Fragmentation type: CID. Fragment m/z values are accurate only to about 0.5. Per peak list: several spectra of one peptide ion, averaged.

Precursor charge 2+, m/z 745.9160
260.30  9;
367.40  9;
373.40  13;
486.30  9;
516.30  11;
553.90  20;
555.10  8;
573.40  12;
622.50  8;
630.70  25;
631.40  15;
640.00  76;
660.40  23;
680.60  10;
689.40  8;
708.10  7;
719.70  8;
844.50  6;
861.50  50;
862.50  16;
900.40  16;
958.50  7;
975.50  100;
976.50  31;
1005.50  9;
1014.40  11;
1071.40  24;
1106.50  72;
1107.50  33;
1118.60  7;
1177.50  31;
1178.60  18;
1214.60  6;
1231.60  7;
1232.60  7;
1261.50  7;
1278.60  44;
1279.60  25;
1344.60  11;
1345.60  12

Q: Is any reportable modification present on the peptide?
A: Negative.

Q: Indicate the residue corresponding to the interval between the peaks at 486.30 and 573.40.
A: The residue mass of serine (S) is 87.03, which matches the gap of 87.10.

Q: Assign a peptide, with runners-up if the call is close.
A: LVTAMNNSSSLLLK
Assignment confidence: 99%

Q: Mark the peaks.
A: 975.50 = y(9), 640.00 = y(12) 2+, 1106.50 = y(10), 861.50 = y(8), 1278.60 = y(12), 1107.50 = y(10) iso1, 1177.50 = y(11), 976.50 = y(9) iso1, 1279.60 = y(12) iso1, 660.40 = y(6), 553.90 = y(10) 2+, 1178.60 = y(11) iso1, 862.50 = y(8) iso1, 900.40 = b(9)-H2O, 373.40 = y(3), 573.40 = y(5), 1344.60 = b(13), 516.30 = b(5), 1005.50 = b(10), 260.30 = y(2), 486.30 = y(4), 689.40 = y(13) 2+, 958.50 = y(9)-NH3, 1118.60 = b(11), 1261.50 = y(12)-NH3, 1231.60 = b(12), 1214.60 = b(12)-NH3, 844.50 = y(8)-NH3